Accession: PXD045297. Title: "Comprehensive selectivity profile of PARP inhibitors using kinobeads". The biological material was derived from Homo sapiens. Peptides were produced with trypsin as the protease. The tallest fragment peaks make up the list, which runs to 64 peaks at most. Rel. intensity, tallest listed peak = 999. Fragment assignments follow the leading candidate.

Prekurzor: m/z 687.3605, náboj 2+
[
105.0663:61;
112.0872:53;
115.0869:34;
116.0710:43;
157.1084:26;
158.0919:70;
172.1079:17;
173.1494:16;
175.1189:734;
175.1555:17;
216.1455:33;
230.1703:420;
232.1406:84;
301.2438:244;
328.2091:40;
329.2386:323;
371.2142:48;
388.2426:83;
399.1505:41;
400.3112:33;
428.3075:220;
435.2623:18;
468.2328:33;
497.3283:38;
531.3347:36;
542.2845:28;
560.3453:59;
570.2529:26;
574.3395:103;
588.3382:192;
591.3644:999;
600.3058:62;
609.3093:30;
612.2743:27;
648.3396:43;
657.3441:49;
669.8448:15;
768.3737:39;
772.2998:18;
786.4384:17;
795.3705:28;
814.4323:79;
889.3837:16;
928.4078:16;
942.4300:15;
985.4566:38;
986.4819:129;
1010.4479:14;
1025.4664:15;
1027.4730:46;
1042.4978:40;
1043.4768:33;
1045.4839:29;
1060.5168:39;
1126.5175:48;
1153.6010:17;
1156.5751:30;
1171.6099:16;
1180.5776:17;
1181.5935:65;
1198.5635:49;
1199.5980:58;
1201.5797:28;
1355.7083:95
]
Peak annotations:
y1 +R: 175.1189
y3 +GR: 388.2426
y9: 1045.4839
b1 +(+229.16)-V: 329.2386
b2 +V: 428.3075
b3 +C(+57.02): 588.3382
b5 +PE: 814.4323
b7 +GD: 986.4819
b9 +GR: 1199.5980
b9(2+): 600.3058
y1-18: 157.1084
y1-17: 158.0919
y3-17: 371.2142
y5-18: 542.2845
y7-18: 768.3737
y8-18: 928.4078
y9-18: 1027.4730
b9-18: 1181.5935
a1: 301.2438
a2: 400.3112
a3: 560.3453
a5: 786.4384
a9: 1171.6099
internal-PEGD: 399.1505
internal-PEGDGR: 612.2743
imm. R-17: 112.0872
cleaved tag: 230.1703
Leading candidate: (+229.16)-VVC(+57.02)PEGDGRR
Posterior probability: 0.99
Calculated mass: 1372.7084 Da; Bond coverage: 6 of 9; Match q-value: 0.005; Taxon: Achromobacter lyticus; Precursor neutral mass: 1372.706 Da; Peptide ends: one end was not made by the enzyme; Residues the ladder does not order: P4-E5, G6-D7, G8-R9